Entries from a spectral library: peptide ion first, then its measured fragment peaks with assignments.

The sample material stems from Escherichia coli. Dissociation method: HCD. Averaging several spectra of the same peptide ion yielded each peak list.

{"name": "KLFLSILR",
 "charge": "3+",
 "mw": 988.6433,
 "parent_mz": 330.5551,
 "ms2": [[69.07,27],[70.07,185],[72.08,37],[84.05,32],[84.08,303,"Imm-K-17"],[86.10,999,"Imm-L/I"],[98.99,597],[101.11,25,"a1"],[102.06,15],[104.05,19],[110.07,32],[115.09,23],[116.07,51],[120.08,124,"Imm-F"],[129.10,80],[130.09,14],[138.09,14],[147.11,40],[153.10,17],[155.12,16],[156.08,23],[156.11,25],[158.09,32,"y1-17"],[159.09,14],[171.11,23],[173.13,102],[174.99,132],[175.12,209,"y1"],[176.99,213],[183.15,23],[184.11,20],[197.17,33],[199.18,18],[201.15,14,"y3(2+)"],[211.15,15],[212.10,17],[215.14,26],[224.18,18,"b2-18"],[225.16,19,"b2-17"],[226.12,53],[230.12,15],[231.12,19],[231.15,70],[233.17,26],[242.19,20,"b2"],[253.00,32],[255.00,16],[270.13,32],[271.18,52,"y2-17"],[272.19,14,"y2-17+i"],[288.21,358,"y2"],[361.26,17,"a3"],[371.25,46,"b3-18"],[372.23,29,"b3-17"],[389.26,84,"b3"],[401.29,136,"y3"],[458.28,25],[470.31,20,"y4-18"],[474.35,18,"a4"],[488.32,144,"y4"],[502.34,38,"b4"],[546.29,55],[571.37,14,"b5-18"],[589.38,16,"b5"]]}
Confidence: 99%